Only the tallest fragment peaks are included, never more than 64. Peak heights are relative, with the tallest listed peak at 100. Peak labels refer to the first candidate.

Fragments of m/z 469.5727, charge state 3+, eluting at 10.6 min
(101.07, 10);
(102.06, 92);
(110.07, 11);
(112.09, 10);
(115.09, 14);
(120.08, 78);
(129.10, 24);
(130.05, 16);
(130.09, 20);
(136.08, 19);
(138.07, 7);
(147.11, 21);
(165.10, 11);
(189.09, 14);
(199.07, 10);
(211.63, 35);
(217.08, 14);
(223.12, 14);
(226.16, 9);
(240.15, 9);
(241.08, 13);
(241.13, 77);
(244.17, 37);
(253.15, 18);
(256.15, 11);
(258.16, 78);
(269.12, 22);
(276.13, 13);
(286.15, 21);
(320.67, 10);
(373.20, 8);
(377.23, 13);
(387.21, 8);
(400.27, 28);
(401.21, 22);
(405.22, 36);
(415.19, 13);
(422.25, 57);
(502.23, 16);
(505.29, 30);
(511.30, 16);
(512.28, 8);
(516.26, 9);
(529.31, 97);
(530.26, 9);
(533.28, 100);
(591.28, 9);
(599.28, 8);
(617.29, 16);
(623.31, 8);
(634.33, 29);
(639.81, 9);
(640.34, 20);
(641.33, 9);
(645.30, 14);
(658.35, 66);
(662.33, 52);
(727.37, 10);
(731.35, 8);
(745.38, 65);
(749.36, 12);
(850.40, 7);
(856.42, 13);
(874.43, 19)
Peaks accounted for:
147.11  y1+ +K
244.17  y2+ +P
400.27  y3+ +R
529.31  y4+ +E
658.35  y5+ +E
745.38  y6+ +S
373.20  y6++
874.43  y7+ +E
258.16  b2+ +TR
405.22  b3+ +F
533.28  b4+ +Q
662.33  b5+ +E
749.36  b6+ +S
129.10  y1-H2O+
130.09  y1-NH3+
226.16  y2-H2O+
511.30  y4-H2O+
512.28  y4-NH3+
256.15  y4-H2O++
640.34  y5-H2O+
641.33  y5-NH3+
320.67  y5-H2O++
727.37  y6-H2O+
856.42  y7-H2O+
240.15  b2-H2O+
241.13  b2-NH3+
387.21  b3-H2O+
516.26  b4-NH3+
645.30  b5-NH3+
731.35  b6-H2O+
377.23  a3+
505.29  a4+
634.33  a5+
189.09  internal ES-CO
199.07  internal ES-H2O
217.08  internal ES
276.13  internal FQ
286.15  internal ER
415.19  internal EER
502.23  internal SEER
101.07  Q immonium
102.06  E immonium
112.09  R-NH3 immonium
120.08  F immonium
Peptide call: TRFQESEERPK
Conf.: 99%
Theoretical neutral mass: 1405.6950 Da | Explained intensity: 79% | Cleavages seen: 9 of 10 | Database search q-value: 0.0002 | Measured neutral mass: 1405.696 Da

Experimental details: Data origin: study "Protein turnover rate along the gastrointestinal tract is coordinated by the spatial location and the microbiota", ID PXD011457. In terms of species, the sample is from Mus musculus. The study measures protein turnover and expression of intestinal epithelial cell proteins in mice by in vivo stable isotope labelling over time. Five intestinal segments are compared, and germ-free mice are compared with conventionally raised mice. Recorded for this sample: treatment: germ-free. Protease used: trypsin. Peptides were fragmented with HCD.